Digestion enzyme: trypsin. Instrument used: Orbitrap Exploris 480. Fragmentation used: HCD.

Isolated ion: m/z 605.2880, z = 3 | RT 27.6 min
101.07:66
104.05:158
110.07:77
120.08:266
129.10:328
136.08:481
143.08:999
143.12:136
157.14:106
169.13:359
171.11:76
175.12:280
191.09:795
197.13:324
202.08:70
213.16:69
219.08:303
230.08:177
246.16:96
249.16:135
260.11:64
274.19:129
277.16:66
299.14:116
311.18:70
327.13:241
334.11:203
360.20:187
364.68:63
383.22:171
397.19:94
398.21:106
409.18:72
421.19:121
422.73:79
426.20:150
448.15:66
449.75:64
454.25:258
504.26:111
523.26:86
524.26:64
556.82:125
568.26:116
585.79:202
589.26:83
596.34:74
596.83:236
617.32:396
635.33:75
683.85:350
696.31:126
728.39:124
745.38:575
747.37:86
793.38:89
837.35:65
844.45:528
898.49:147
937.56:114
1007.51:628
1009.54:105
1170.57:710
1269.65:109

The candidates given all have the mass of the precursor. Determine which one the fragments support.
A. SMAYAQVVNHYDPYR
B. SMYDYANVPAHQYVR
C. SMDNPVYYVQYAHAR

The answer is C, SMDNPVYYVQYAHAR. Matched ions (b and y): 2 for A, 3 for B and 18 for C.

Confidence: confident, 99%
Interpreted peaks: 175.12 y1 | 246.16 y2 | 383.22 y3 | 454.25 y4 | 617.32 y5 | 745.38 y6 | 844.45 y7 | 422.73 y7^2 | 1007.51 y8 | 504.26 y8^2 | 1170.57 y9 | 585.79 y9^2 | 1269.65 y10 | 635.33 y10^2 | 683.85 y11^2 | 219.08 b2 | 334.11 b3 | 448.15 b4 | 364.68 y6-NH3^2 | 191.09 a2 | 169.13 int. PV-CO | 197.13 int. PV | 202.08 int. DN-CO | 230.08 int. DN | 299.14 int. YY-CO | 311.18 int. NPV | 327.13 int. YY | 360.20 int. PVY | 426.20 int. VYY | 523.26 int. PVYY | 101.07 immonium Q | 104.05 immonium M | 110.07 immonium H | 136.08 immonium Y